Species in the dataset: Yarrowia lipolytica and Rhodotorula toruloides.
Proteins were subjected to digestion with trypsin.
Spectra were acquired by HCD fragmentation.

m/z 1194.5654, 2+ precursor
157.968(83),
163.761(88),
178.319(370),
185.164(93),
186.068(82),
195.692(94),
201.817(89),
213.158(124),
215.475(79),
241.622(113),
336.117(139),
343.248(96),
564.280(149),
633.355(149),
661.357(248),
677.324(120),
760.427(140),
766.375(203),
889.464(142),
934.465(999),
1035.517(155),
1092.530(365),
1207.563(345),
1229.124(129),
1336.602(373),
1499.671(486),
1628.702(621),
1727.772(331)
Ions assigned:
y5	564.28
y7	766.38
y9	934.47
y10	1035.52
y11	1092.53
y12	1207.56
y13	1336.60
y14	1499.67
y15	1628.70
y16	1727.77
b2	213.16
b6	661.36
b7	760.43
b8	889.46
a2	185.16
a6	633.36
int(YDG)	336.12
Best hit: VLYDGLVEYEDGTPATTSQMAK
ID confidence: 99%
PTMs: none
Molecular formula: C104H162N24O38S
Calculated monoisotopic mass: 2387.1203 Da
Backbone bonds with an ion: 11 of 21
Measured neutral mass: 2387.116 Da